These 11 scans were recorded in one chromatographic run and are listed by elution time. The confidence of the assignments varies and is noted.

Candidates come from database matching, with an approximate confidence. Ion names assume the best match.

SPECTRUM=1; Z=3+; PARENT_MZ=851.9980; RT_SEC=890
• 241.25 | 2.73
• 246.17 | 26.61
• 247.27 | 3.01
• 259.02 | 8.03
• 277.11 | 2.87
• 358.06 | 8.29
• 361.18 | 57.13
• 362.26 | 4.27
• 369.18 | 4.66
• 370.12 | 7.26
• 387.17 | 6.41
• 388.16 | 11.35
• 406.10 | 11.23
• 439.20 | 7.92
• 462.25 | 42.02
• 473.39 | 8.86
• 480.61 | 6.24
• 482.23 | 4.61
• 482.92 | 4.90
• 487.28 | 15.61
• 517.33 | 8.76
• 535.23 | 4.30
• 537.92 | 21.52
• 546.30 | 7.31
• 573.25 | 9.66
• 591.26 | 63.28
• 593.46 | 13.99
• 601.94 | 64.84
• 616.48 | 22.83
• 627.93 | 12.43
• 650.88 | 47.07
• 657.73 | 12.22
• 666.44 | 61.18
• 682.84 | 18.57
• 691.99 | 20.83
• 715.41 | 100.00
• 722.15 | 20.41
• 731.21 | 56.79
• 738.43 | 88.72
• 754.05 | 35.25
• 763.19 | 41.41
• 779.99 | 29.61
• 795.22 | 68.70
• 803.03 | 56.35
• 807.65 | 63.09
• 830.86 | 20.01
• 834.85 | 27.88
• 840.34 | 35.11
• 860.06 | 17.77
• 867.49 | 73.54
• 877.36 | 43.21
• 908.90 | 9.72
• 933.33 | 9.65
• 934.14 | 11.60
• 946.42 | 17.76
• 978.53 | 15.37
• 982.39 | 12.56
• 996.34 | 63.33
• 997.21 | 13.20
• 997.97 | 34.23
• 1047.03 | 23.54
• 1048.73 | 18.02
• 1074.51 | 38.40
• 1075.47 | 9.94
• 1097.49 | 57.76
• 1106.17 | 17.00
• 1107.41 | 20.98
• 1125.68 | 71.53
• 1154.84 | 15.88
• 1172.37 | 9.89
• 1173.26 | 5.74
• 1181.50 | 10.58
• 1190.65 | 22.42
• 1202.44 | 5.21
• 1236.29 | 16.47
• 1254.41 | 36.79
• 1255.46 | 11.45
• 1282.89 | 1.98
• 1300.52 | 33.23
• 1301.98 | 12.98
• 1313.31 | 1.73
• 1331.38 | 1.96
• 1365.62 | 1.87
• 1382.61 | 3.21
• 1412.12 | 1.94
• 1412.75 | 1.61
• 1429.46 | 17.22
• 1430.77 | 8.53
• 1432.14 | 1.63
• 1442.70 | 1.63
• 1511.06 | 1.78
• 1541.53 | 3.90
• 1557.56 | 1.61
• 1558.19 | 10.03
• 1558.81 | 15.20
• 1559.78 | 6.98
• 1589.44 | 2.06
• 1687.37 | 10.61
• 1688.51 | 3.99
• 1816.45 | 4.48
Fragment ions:
246.17 → y2
361.18 → y3
462.25 → y4
591.26 → y5
738.43 → y6
867.49 → y7
996.34 → y8
1125.68 → y9
1254.41 → y10
627.93 → y10 2+
1382.61 → y11
691.99 → y11 2+
358.06 → b1
487.28 → b2
616.48 → b3
763.19 → b4
877.36 → b5
439.20 → b5 2+
1172.37 → b7
1300.52 → b8
650.88 → b8 2+
1429.46 → b9
715.41 → b9 2+
1558.81 → b10
779.99 → b10 2+
1816.45 → b12
908.90 → b12 2+
982.39 → b13 2+
1047.03 → b14 2+
1097.49 → b15 2+
1154.84 → b16 2+
1190.65 → b17 2+
573.25 → y5-H2O
978.53 → y8-H2O
1107.41 → y9-H2O
682.84 → y11-H2O 2+
946.42 → b6-H3PO4
1074.51 → b7-H3PO4
537.92 → b7-H3PO4 2+
1202.44 → b8-H3PO4
1331.38 → b9-H3PO4
666.44 → b9-H3PO4 2+
1541.53 → b10-NH3
731.21 → b10-H3PO4 2+
795.22 → b11-H3PO4 2+
860.06 → b12-H3PO4 2+
933.33 → b13-H3PO4 2+
997.97 → b14-H3PO4 2+
1048.73 → b15-H3PO4 2+
1106.17 → b16-H3PO4 2+
1181.50 → b17-H2O 2+
362.26 → y3 13C
997.21 → y8 13C
1075.47 → b7-H3PO4 13C
1173.26 → b7 13C
1255.46 → y10 13C
1559.78 → b10 13C
Putative peptide: [TMT6plex]-QEEM[Oxidation]NS[Phospho]QQEEEEM[Oxidation]ETDAR (prob. 99%)

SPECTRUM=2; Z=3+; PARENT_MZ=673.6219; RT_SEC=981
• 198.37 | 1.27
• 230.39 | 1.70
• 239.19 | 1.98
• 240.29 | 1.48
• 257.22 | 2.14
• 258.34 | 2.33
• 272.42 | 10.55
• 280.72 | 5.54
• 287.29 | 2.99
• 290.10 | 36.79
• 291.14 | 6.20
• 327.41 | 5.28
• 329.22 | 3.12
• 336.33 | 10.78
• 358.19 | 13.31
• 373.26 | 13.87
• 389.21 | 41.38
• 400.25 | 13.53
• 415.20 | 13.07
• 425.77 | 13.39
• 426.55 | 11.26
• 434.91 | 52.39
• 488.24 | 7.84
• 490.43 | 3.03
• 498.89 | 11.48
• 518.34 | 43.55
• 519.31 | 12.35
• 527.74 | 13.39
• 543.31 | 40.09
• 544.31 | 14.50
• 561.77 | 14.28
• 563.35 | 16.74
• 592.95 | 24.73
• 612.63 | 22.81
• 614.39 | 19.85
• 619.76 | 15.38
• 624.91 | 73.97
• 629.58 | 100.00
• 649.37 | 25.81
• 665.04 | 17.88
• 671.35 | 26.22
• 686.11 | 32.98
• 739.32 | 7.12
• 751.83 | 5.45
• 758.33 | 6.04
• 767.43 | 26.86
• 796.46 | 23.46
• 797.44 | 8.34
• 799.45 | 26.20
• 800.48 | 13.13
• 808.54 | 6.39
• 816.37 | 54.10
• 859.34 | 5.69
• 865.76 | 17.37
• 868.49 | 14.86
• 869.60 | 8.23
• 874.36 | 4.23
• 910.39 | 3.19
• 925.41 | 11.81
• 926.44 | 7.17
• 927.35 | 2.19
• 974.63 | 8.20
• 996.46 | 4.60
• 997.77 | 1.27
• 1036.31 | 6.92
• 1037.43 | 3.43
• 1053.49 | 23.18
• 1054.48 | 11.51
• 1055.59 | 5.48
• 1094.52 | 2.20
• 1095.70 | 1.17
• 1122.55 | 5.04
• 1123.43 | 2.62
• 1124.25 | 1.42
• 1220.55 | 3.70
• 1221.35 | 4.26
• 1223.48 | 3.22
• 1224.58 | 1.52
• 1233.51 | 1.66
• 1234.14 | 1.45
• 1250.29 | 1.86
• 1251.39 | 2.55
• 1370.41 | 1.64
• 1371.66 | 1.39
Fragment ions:
290.10 → y2
389.21 → y3
518.34 → y4
649.37 → y5
796.46 → y6
925.41 → y7
1053.49 → y8
1220.55 → y9
287.29 → b1
358.19 → b2
415.20 → b3
543.31 → b4
272.42 → b4 2+
671.35 → b5
336.33 → b5 2+
799.45 → b6
400.25 → b6 2+
1094.52 → b8
1223.48 → b9
612.63 → b9 2+
686.11 → b10 2+
865.76 → b13 2+
1122.55 → y9-H3PO4
561.77 → y9-H3PO4 2+
868.49 → b7-H3PO4
434.91 → b7-H3PO4 2+
996.46 → b8-H3PO4
498.89 → b8-H3PO4 2+
563.35 → b9-H3PO4 2+
874.36 → b14-H3PO4 2+
519.31 → y4 13C
544.31 → b4 13C
797.44 → y6 13C
800.48 → b6 13C
869.60 → b7-H3PO4 13C
926.44 → y7 13C
1054.48 → y8 13C
1095.70 → b8 13C
1123.43 → y9-H3PO4 13C
1224.58 → b9 13C
Putative peptide: [TMT6plex]-GAGQQQS[Phospho]QEM[Oxidation]MEVDR (prob. 95%); [TMT6plex]-GAGQQQS[Phospho]QEMM[Oxidation]EVDR (prob. 5%)

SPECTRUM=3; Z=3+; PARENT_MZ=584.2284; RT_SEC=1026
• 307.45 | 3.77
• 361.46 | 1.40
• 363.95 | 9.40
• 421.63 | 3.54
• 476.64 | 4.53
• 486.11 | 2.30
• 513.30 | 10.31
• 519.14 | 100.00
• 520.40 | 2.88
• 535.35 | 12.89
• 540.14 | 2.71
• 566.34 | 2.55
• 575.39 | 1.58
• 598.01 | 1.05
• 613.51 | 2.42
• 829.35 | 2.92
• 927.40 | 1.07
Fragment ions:
361.46 → y3
613.51 → y5
307.45 → y5 2+
363.95 → y6 2+
421.63 → y7 2+
486.11 → y8 2+
513.30 → b6 2+
520.40 → y9-H3PO4 2+
927.40 → b6-H3PO4
Putative peptide: [TMT6plex]-C[Carbamidomethyl]GS[Phospho]S[Phospho]EDLHDSVR (prob. 90%)

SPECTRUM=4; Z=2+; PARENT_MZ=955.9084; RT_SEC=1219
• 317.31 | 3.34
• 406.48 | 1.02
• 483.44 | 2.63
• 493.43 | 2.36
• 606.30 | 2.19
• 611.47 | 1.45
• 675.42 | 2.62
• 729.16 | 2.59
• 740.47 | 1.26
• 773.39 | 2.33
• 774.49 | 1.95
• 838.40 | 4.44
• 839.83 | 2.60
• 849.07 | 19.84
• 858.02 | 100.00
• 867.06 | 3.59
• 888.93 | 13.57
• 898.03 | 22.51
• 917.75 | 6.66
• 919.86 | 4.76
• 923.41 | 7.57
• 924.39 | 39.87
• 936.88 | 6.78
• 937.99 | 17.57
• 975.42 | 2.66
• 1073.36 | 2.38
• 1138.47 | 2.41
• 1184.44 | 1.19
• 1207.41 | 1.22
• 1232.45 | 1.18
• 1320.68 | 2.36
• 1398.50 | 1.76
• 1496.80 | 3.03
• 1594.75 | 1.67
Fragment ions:
493.43 → y5
606.30 → y6
773.39 → y7
1073.36 → y10
317.31 → b1
838.40 → b5
1138.47 → b8
675.42 → y7-H3PO4
774.49 → y8-H3PO4
975.42 → y10-H3PO4
1184.44 → y11-H2O
1232.45 → y12-H3PO4
1496.80 → y14-H3PO4
483.44 → b3-H3PO4
611.47 → b4-H3PO4
740.47 → b5-H3PO4
1207.41 → b9-H3PO4
1320.68 → b10-H3PO4
Putative peptide: [TMT6plex]-SPS[Phospho]QESNVS[Phospho]LSGSSR (prob. 80%); [TMT6plex]-S[Phospho]PSQESNVS[Phospho]LSGSSR (prob. 5%)

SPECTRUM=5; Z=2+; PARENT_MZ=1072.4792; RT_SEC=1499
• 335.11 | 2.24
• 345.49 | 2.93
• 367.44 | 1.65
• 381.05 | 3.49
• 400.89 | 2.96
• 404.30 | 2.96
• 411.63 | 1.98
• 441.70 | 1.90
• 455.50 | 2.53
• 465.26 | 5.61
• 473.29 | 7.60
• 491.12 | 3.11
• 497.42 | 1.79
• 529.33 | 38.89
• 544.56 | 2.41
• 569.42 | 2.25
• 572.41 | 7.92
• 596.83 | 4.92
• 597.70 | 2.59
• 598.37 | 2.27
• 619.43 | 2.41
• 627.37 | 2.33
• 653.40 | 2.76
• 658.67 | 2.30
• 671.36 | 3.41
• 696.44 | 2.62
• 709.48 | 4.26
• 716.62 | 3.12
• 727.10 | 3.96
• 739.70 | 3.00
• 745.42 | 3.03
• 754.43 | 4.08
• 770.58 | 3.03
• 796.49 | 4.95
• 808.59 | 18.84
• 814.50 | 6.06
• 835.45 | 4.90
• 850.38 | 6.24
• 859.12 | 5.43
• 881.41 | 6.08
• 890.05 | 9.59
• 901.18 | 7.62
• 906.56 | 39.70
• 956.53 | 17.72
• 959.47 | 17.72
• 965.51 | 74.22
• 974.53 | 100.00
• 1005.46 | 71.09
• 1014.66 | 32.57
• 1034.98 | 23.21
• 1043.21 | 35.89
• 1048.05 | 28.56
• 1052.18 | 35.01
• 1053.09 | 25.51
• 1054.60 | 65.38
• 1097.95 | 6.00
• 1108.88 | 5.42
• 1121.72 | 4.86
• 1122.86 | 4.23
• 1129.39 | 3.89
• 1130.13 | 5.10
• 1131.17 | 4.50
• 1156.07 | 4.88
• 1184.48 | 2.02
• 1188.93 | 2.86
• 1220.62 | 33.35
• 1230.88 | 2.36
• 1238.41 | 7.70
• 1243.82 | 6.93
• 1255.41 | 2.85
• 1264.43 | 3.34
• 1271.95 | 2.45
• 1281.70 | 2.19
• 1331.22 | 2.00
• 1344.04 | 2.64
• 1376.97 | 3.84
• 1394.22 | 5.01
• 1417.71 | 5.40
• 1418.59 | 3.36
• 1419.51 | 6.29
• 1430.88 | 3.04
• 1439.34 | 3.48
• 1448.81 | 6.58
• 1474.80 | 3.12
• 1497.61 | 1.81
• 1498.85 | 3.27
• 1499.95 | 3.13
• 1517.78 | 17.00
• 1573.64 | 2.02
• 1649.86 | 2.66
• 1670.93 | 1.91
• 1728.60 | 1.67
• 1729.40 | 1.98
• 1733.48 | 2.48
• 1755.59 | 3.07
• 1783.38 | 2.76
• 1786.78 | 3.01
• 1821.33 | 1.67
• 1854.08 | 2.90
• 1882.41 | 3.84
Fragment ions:
529.33 → y5
696.44 → y6
906.56 → y8
1417.71 → y13
1474.80 → y14
1573.64 → y15
404.30 → b2
814.50 → b6
1448.81 → b12
598.37 → y6-H3PO4
808.59 → y8-H3PO4
473.29 → b3-H3PO4
572.41 → b4-H3PO4
716.62 → b6-H3PO4
796.49 → b6-H2O
1220.62 → b10-H2O
1517.78 → b13-H3PO4
1418.59 → y13 13C
Putative peptide: [TMT6plex]-SSS[Phospho]VGSSSSYPIS[Phospho]PAVSR (prob. 55%); [TMT6plex]-S[Phospho]SSVGSSSSYPIS[Phospho]PAVSR (prob. 30%); [TMT6plex]-SS[Phospho]SVGSSSSYPIS[Phospho]PAVSR (prob. 10%)

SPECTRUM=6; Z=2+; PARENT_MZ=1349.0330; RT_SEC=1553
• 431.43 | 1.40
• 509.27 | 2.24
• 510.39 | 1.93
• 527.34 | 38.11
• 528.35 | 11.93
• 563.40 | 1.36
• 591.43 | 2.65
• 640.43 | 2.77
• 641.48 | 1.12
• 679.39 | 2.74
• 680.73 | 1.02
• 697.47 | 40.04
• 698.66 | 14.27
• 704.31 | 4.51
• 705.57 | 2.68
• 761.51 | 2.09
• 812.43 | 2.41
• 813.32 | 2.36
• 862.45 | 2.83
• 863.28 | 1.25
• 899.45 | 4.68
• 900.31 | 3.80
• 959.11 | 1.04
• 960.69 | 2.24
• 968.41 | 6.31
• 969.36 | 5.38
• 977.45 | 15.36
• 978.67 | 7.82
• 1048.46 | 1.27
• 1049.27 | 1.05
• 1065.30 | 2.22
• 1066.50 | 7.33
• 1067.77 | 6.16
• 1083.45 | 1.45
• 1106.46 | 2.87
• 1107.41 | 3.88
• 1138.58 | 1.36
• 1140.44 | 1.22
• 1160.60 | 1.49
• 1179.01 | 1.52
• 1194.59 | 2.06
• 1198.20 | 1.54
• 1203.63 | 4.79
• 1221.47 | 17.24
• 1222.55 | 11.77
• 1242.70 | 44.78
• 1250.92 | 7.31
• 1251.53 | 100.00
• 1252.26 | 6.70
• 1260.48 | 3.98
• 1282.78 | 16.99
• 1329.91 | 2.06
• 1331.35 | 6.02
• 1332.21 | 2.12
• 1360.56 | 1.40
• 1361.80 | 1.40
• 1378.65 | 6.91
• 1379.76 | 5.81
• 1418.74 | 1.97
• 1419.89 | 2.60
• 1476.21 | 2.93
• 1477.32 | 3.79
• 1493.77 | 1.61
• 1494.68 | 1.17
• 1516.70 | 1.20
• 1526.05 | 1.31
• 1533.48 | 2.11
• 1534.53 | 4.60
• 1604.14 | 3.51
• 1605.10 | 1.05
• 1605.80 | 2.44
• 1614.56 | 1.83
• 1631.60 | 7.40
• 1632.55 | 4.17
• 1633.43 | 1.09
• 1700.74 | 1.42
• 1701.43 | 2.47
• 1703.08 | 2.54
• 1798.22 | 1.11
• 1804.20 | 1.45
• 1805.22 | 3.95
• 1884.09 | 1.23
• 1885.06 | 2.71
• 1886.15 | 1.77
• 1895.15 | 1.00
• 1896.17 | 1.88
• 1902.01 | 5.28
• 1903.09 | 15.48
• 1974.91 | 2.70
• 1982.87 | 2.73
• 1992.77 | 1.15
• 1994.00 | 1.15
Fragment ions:
527.34 → y5
640.43 → y6
697.47 → y7
812.43 → y8
899.45 → y9
1066.50 → y10
704.31 → b4
761.51 → b5
862.45 → b6
977.45 → b7
1106.46 → b8
1221.47 → b9
1631.60 → b12
509.27 → y5-H2O
679.39 → y7-H2O
968.41 → y10-H3PO4
1083.45 → y11-H3PO4
1378.65 → y13-H3PO4
1203.63 → b9-H2O
1533.48 → b12-H3PO4
528.35 → y5 13C
641.48 → y6 13C
698.66 → y7 13C
863.28 → b6 13C
1222.55 → b9 13C
1379.76 → y13-H3PO4 13C
1632.55 → b12 13C
Putative peptide: [TMT6plex]-SNC[Carbamidomethyl]LGTDEDS[Phospho]QDS[Phospho]SDGIPSAPR (prob. 95%)

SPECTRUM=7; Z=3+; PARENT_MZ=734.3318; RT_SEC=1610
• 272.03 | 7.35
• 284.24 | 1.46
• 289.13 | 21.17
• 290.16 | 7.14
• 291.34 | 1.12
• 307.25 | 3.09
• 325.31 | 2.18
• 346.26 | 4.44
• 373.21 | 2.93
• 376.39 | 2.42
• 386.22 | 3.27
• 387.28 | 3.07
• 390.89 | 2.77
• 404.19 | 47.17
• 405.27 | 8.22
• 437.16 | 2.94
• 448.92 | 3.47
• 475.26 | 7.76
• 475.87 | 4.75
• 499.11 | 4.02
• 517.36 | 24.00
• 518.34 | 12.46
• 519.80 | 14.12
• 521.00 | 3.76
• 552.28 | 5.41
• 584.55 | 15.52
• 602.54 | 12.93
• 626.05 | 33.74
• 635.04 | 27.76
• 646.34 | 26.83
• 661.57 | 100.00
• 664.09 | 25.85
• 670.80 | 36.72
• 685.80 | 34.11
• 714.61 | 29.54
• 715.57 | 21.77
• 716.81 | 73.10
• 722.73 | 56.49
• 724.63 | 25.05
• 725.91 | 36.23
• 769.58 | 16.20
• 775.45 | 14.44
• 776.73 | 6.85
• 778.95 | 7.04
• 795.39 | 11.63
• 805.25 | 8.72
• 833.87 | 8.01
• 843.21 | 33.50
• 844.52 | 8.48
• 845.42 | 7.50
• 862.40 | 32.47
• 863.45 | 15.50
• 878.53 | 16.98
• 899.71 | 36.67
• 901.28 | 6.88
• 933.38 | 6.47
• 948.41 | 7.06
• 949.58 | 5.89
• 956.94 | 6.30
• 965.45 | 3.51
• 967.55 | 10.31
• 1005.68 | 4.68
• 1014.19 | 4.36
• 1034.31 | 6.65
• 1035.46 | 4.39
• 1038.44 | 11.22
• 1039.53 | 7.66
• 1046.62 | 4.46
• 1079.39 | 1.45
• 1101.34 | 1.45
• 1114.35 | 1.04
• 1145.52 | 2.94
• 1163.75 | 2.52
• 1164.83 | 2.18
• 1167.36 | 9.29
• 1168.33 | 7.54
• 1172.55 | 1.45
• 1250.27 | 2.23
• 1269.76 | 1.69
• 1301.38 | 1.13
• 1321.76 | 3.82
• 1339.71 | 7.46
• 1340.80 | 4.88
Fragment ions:
289.13 → y2
404.19 → y3
517.36 → y4
646.34 → y5
775.45 → y6
862.40 → y7
933.38 → y8
795.39 → b5
967.55 → b7
1038.44 → b8
519.80 → b8 2+
584.55 → b9 2+
635.04 → b10 2+
1339.71 → b11
843.21 → b14 2+
899.71 → b15 2+
956.94 → b16 2+
1014.19 → b17 2+
386.22 → y3-H2O
1145.52 → y10-H2O
626.05 → b10-H2O 2+
661.57 → b11-H2O 2+
769.58 → b13-H2O 2+
833.87 → b14-H2O 2+
405.27 → y3 13C
863.45 → y7 13C
1039.53 → b8 13C
1340.80 → b11 13C
Putative peptide: [TMT6plex]-TES[Phospho]PATAAETASEELDNR (prob. 95%)

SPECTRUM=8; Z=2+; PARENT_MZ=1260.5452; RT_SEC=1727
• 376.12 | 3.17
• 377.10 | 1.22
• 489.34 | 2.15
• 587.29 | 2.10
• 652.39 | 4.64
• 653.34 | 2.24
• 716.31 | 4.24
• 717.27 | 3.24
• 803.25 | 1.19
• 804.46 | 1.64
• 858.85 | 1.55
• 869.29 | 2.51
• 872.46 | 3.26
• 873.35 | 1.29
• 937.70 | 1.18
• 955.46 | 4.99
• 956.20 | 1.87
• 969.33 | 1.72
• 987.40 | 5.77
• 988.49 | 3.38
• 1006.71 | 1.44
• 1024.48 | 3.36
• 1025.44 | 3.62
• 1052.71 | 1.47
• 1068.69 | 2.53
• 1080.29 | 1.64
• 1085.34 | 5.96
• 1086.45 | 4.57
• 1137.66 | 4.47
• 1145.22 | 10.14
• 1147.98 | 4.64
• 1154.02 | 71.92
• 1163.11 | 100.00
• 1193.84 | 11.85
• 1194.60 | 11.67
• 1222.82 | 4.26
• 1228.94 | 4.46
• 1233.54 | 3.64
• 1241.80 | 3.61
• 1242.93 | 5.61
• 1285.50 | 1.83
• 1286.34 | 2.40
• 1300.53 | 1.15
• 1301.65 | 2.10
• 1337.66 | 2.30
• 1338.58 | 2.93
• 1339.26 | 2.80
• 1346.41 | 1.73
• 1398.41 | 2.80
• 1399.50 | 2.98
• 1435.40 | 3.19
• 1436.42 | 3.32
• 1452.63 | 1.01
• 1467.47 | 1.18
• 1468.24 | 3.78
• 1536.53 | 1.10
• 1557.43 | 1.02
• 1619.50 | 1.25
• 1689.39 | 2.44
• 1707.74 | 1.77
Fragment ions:
376.12 → y1
489.34 → y2
652.39 → y3
955.46 → y6
587.29 → b3
716.31 → b4
1085.34 → b7
1285.50 → b9
1398.41 → b10
1024.48 → y7-H3PO4
1137.66 → y8-H3PO4
1337.66 → y10-H3PO4
1452.63 → y11-H3PO4
872.46 → b6-H3PO4
987.40 → b7-H3PO4
1300.53 → b10-H3PO4
1467.47 → b11-H3PO4
653.34 → y3 13C
873.35 → b6-H3PO4 13C
988.49 → b7-H3PO4 13C
1086.45 → b7 13C
1399.50 → b10 13C
Putative peptide: [TMT6plex]-DNQESS[Phospho]DAELS[Phospho]SSEYIK[TMT6plex] (prob. 70%); [TMT6plex]-DNQES[Phospho]SDAELS[Phospho]SSEYIK[TMT6plex] (prob. 10%); [TMT6plex]-DNQESS[Phospho]DAELSSS[Phospho]EYIK[TMT6plex] (prob. 5%)

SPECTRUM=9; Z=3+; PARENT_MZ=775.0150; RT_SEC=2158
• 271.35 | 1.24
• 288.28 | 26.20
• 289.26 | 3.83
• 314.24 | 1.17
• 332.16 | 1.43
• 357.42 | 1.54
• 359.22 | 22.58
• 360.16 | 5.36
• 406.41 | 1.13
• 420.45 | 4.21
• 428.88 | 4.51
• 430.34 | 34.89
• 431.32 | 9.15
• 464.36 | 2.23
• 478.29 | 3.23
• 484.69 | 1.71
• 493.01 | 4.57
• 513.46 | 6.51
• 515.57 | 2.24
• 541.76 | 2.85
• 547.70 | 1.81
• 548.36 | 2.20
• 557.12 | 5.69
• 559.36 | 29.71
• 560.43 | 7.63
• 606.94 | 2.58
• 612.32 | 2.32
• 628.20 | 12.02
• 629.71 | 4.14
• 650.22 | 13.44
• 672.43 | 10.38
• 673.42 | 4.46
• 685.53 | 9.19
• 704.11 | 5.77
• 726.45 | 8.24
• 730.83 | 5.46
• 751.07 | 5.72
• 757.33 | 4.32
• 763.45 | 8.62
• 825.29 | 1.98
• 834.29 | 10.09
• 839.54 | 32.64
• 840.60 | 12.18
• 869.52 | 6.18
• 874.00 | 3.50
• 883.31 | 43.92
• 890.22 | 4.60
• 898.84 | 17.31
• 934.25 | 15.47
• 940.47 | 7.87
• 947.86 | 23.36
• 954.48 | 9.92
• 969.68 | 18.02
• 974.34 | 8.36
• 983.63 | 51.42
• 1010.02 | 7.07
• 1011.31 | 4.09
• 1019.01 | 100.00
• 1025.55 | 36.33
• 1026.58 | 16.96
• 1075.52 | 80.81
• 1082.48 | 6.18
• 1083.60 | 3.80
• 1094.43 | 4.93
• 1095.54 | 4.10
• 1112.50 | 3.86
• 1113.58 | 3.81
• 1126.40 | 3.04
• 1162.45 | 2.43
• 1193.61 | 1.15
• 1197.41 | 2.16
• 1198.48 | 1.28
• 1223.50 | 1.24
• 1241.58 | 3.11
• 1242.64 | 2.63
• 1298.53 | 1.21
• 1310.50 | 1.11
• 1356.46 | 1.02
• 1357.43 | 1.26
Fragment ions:
288.28 → y2
359.22 → y3
430.34 → y4
559.36 → y5
672.43 → y6
1082.48 → y9
541.76 → y9 2+
1298.53 → y11
650.22 → y11 2+
685.53 → y12 2+
726.45 → b4
839.54 → b5
954.48 → b6
1025.55 → b7
1112.50 → b8
1241.58 → b9
883.31 → b13 2+
947.86 → b14 2+
869.52 → y8-H3PO4
493.01 → y9-H3PO4 2+
612.32 → b9-H2O 2+
834.29 → b13-H3PO4 2+
874.00 → b13-H2O 2+
934.25 → b15-H3PO4 2+
969.68 → b16-H3PO4 2+
360.16 → y3 13C
431.32 → y4 13C
560.43 → y5 13C
673.42 → y6 13C
840.60 → b5 13C
1026.58 → b7 13C
1083.60 → y9 13C
1242.64 → b9 13C
Putative peptide: [TMT6plex]-S[Phospho]ESLIDASEDS[Phospho]QLEAAIR (prob. 60%); [TMT6plex]-SES[Phospho]LIDASEDS[Phospho]QLEAAIR (prob. 40%)

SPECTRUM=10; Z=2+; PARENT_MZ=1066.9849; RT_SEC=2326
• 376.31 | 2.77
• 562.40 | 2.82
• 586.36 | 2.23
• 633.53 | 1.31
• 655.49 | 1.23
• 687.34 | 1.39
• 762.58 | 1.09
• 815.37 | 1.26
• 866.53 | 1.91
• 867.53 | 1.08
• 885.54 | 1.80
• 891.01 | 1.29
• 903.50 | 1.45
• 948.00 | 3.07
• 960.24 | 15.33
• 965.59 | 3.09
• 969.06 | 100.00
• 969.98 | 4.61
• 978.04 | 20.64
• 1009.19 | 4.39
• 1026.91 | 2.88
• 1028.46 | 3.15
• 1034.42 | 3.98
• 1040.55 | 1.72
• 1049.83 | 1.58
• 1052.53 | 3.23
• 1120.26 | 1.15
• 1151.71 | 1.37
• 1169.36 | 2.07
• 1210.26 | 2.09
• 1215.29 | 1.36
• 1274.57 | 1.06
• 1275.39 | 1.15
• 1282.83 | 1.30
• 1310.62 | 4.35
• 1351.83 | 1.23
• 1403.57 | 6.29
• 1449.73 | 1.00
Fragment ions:
687.34 → y5
815.37 → y6
1169.36 → y10
1052.53 → y9-H2O
586.36 → b3-H3PO4
866.53 → b5-H3PO4
965.59 → b6-H3PO4
867.53 → b5-H3PO4 13C
Putative peptide: [TMT6plex]-RMS[Phospho]S[Phospho]LVGPTQSFFMR (prob. 45%); [TMT6plex]-RMS[Phospho]SLVGPT[Phospho]QSFFMR (prob. 35%); [TMT6plex]-RMS[Phospho]SLVGPTQS[Phospho]FFMR (prob. 5%)

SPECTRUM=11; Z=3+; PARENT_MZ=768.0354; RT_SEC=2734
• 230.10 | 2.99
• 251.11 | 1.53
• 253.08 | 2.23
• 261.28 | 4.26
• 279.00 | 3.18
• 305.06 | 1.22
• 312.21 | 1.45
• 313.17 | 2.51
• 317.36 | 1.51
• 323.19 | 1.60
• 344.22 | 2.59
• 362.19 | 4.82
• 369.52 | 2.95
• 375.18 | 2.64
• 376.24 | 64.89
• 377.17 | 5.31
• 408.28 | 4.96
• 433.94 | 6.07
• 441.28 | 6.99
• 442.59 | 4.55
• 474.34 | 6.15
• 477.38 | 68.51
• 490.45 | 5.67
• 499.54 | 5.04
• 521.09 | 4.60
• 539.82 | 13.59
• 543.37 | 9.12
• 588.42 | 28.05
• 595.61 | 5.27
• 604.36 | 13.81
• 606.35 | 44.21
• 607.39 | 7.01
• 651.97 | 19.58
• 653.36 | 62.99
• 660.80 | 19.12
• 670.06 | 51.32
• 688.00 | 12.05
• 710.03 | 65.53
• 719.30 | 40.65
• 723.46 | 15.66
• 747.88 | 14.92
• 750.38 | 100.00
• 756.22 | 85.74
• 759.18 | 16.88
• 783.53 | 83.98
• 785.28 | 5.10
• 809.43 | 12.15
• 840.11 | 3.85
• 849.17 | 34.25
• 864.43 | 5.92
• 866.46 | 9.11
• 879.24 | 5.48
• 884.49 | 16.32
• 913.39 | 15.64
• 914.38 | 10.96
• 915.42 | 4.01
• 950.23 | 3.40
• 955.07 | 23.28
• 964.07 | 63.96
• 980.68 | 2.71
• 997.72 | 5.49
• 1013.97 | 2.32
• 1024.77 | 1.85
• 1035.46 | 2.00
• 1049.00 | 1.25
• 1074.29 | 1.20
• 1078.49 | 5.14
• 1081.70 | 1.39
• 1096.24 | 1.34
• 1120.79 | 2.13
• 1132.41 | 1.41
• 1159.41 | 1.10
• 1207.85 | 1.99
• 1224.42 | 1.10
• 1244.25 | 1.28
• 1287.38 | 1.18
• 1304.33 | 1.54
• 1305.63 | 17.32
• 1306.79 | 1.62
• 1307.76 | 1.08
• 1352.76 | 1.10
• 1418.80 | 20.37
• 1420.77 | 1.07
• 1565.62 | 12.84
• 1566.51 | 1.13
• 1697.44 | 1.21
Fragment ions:
376.24 → y1
477.38 → y2
606.35 → y3
884.49 → y5
997.72 → y6
499.54 → y6 2+
474.34 → b2
809.43 → b5
1305.63 → b9
653.36 → b9 2+
1418.80 → b10
710.03 → b10 2+
1565.62 → b11
849.17 → b12 2+
913.39 → b13 2+
964.07 → b14 2+
588.42 → y3-H2O
980.68 → y6-NH3
543.37 → b3-H3PO4
1078.49 → b8-H3PO4
539.82 → b8-H3PO4 2+
604.36 → b9-H3PO4 2+
660.80 → b10-H3PO4 2+
840.11 → b12-H2O 2+
864.43 → b13-H3PO4 2+
955.07 → b14-H2O 2+
377.17 → y1 13C
607.39 → y3 13C
1306.79 → b9 13C
1566.51 → b11 13C
Putative peptide: [TMT6plex]-MLS[Phospho]PASS[Phospho]LELFMETK[TMT6plex] (prob. 65%); [TMT6plex]-MLS[Phospho]PAS[Phospho]SLELFMETK[TMT6plex] (prob. 30%)

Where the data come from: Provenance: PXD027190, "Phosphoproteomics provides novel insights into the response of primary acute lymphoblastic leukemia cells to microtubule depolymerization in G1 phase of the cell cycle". The biological material was derived from Homo sapiens. The study asks which protein expression and phosphorylation changes follow microtubule depolymerization by vincristine in G1-phase primary acute lymphoblastic leukemia cells. Elutriated G1 cells were treated with vehicle or vincristine for 12 h, with or without palbociclib pretreatment to block death induction, in biological triplicate and measured by TMT-multiplexed phosphoproteomics and total proteomics. Experimental condition: strain: ALL-5 primary acute lymphoblastic leukemia cells; material: cells (G1 phase, elutriated); health: acute lymphoblastic leukemia; medium: Iscove's Modified Dulbecco's Medium with supplements; extract: phosphopeptide enriched (TiO2 and Fe-NTA). Enzyme: trypsin. Acquisition instrument: Orbitrap Fusion Lumos. Fragment tolerance: 0.5 m/z.